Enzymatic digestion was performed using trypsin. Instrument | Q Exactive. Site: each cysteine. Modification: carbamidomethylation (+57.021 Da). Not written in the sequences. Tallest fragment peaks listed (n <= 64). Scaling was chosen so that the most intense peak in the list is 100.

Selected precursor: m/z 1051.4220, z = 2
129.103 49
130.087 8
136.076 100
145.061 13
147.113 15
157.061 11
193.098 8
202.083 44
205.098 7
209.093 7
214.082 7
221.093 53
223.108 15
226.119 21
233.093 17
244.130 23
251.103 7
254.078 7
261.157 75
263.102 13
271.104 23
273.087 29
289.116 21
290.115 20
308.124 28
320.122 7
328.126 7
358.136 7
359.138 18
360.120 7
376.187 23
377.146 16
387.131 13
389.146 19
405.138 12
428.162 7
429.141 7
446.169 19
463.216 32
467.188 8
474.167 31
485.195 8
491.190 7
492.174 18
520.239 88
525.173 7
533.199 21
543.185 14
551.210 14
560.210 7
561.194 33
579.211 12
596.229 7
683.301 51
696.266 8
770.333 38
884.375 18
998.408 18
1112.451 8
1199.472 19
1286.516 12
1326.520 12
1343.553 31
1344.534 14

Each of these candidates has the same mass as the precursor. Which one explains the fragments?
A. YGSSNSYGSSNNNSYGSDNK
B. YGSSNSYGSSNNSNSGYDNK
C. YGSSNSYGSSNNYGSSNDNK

Option: A; peptide: YGSSNSYGSSNNNSYGSDNK. Matches (b and y ions) = 16 for A, 13 for B and 12 for C.

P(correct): 99%
Labelled peaks: y1 (147.11) | y2 (261.16) | y3 (376.19) | y4 (463.22) | y5 (520.24) | y6 (683.30) | y7 (770.33) | y8 (884.38) | y9 (998.41) | y10 (1112.45) | y11 (1199.47) | y12 (1286.52) | y13 (1343.55) | b2 (221.09) | b3 (308.12) | b6 (596.23) | y1-18 (129.10) | y1-17 (130.09) | y2-17 (244.13) | y13-17 (1326.52) | b3-18 (290.12) | b4-18 (377.15) | b5-18 (491.19) | b5-17 (492.17) | b6-17 (579.21) | a2 (193.10) | internal-GS (145.06) | internal-SN (202.08) | internal-SY-28 (223.11) | internal-SY-18 (233.09) | internal-SY (251.10) | internal-SSN-18 (271.10) | internal-SSN (289.12) | immonium Y (136.08)